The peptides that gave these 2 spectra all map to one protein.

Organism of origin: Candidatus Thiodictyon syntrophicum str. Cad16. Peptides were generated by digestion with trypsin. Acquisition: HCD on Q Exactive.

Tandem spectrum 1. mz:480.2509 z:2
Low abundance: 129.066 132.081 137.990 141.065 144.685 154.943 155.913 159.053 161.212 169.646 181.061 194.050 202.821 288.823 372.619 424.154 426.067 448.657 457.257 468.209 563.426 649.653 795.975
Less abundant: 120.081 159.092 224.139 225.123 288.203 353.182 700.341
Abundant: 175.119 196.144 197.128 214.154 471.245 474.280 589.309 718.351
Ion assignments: Imm-W = 159.09; y1 = 175.12; a2 = 214.15; b2-18 = 224.14; b2-17 = 225.12; y2 = 288.20; b3-18 = 353.18; y3-17 = 457.26; b4-18 = 468.21; prec-18^2+ = 471.25; y3 = 474.28; y4 = 589.31; y5-18 = 700.34; y5 = 718.35
Candidate sequences:
- QLEDWLR (confident)

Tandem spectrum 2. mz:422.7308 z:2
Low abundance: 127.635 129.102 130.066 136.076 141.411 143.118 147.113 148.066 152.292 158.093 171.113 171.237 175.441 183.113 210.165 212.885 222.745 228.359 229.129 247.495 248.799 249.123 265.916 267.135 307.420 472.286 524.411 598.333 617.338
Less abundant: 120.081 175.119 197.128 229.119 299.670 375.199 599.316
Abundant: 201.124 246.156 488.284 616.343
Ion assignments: y1-17 = 158.09; y1 = 175.12; a2 = 201.12; b2 = 229.12; y2-17 = 229.13; y2 = 246.16; y5-18^2+ = 299.67; y3 = 375.20; y4 = 488.28; y5-18 = 598.33; y5-17 = 599.32; y5 = 616.34
Candidate sequences:
- DLQIEAR (confident)

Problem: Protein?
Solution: Probable phosphoketolase (THSYN_21240, A0A2K8UCC7).

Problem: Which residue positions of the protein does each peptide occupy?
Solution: QLEDWLR (330-336), DLQIEAR (770-776).

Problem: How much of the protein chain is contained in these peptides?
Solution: Covered: 14 of 796 residues = 2%.